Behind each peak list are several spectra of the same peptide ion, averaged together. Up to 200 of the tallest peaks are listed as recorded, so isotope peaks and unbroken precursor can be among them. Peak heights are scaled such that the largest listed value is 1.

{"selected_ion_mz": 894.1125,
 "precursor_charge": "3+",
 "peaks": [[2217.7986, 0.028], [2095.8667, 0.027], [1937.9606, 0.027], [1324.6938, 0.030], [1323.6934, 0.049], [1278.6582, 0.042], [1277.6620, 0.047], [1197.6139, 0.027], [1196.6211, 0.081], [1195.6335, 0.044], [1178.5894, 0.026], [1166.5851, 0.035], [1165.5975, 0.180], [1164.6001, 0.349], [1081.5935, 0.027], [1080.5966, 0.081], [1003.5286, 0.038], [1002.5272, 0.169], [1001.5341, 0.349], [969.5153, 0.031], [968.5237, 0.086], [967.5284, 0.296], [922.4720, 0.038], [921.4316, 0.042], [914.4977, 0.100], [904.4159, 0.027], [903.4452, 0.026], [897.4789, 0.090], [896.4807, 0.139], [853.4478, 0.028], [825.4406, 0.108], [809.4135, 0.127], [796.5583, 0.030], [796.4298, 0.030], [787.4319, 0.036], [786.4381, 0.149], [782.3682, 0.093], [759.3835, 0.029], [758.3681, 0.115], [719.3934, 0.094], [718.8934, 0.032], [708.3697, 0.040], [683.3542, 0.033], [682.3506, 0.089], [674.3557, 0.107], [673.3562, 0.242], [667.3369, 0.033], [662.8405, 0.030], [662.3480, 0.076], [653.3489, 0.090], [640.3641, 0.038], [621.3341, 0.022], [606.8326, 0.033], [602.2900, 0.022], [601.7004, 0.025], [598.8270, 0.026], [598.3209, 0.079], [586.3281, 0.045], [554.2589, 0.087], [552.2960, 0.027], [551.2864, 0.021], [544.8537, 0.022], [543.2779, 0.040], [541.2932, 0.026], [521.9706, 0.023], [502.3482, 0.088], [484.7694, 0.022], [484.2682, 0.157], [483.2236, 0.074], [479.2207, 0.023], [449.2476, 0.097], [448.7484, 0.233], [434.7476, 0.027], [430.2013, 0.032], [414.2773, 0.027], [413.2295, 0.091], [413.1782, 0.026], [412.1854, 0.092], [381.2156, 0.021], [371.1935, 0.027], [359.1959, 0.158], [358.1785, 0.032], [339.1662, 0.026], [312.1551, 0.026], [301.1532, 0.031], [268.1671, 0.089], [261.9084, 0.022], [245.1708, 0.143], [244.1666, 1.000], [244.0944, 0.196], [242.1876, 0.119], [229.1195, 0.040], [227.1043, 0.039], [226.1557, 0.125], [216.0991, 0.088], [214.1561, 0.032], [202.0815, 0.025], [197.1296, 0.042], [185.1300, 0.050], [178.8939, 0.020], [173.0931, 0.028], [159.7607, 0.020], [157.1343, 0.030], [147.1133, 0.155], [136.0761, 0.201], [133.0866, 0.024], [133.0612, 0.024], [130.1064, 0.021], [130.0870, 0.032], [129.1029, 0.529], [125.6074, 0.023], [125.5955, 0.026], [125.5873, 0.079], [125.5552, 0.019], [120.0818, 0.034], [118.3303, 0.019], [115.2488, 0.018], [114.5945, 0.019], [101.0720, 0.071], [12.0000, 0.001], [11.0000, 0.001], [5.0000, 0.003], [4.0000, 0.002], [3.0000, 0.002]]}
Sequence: ATLKPEGQAALDQLY(+79.97)SQLSNLDPK 0.98
Modified residues: phosphorylation on Y15
Theoretical neutral mass: 2679.3157 Da
Intensity explained: 71%
Protein match: Outer membrane protein A (ompA, P0A910)
Position in protein: 228-251
Organism: Escherichia coli
Order not shown by the fragments: A1-T2, L3-K4, P5-E6, G7-Q8, N20-L21
Annotation:
ion	m/z
y1	147.1133
y2	244.1666
y3	359.1959
y5	586.3281
y6	673.3562
y7	786.4381
y8	914.4977
y9	1001.5341
b2	173.0931
b4	414.2773
b6	640.3641
b8	825.4406
b8(2+)	413.2295
b9	896.4807
b9(2+)	448.7484
b10	967.5284
b10(2+)	484.2682
b11	1080.5966
b12	1195.6335
b12(2+)	598.3209
b13	1323.6934
b13(2+)	662.3480
b14(2+)	718.8934
y1-H2O	129.1029
y1-NH3	130.0870
y2-H2O	226.1557
b3-H2O	268.1671
b12-NH3	1178.5894
b13-H2O(2+)	653.3489
int(AL-CO)	157.1343
int(AL)	185.1300
int(SN)	202.0815
int(SQ)	216.0991
int(PE)	227.1043
int(LD)	229.1195
int(LK)	242.1876
int(DQ)	244.0944
int(AALD)	371.1935
int(PEGQ)	412.1854
int(SNLD)	430.2013
int(PEGQA)	483.2236
int(PEGQAA)	554.2589
imm. Q	101.0720
imm. Y	136.0761
y1-H2O iso1	130.1064
y2 iso1	245.1708
b9(2+) iso1	449.2476
b10(2+) iso1	484.7694
b12(2+) iso1	598.8270
b13(2+) iso1	662.8405
y6 iso1	674.3557
y7 iso1	787.4319
b9 iso1	897.4789
b10 iso1	968.5237
b10 iso2	969.5153
y9 iso1	1002.5272
y9 iso2	1003.5286
b11 iso1	1081.5935
b13 iso1	1324.6938

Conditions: Origin (species): Escherichia coli. Frag. method: HCD.